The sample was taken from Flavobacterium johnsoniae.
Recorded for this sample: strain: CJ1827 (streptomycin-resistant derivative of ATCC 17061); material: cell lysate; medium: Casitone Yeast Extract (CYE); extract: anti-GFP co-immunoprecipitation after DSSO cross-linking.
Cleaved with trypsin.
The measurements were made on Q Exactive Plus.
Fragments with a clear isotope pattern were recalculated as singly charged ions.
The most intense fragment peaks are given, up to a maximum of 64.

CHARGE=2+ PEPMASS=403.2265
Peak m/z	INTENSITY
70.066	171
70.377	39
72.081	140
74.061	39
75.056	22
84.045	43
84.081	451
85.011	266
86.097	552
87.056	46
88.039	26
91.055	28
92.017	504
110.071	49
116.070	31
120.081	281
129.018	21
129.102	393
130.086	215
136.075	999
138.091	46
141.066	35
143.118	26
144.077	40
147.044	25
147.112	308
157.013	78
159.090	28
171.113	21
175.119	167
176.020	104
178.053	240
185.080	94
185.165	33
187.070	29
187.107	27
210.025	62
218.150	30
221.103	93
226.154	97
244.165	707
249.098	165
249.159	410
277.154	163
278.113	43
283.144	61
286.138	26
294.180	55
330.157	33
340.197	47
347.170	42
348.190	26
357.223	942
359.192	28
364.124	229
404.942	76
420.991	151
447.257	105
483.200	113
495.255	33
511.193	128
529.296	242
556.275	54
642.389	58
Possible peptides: {"YLAVDPK": "very high, 99%"}
Calculated mass: 804.4382 Da
Precursor mass error: +0.4 ppm
Intensity explained: 52%
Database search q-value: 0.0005
Measured neutral mass: 804.438 Da
Residues the ladder does not order: Y1-L2
Matched peaks:
| m/z | ion |
|---|---|
| 136.075 | imm Y |
| 244.165 | y2 |
| 86.097 | imm L/I |
| 84.081 | imm K-NH3 |
| 249.159 | a2 |
| 129.102 | y1-H2O |
| 147.112 | y1 |
| 529.296 | y5 |
| 130.086 | y1-NH3 |
| 70.066 | imm P |
| 277.154 | b2 |
| 72.081 | imm V |
| 447.257 | b4 |
| 226.154 | y2-H2O |
| 359.192 | y3 |
| 286.138 | internal AVD |
| 88.039 | imm D |
| 348.190 | b3 |
| 143.118 | internal AV-CO |
| 171.113 | internal AV |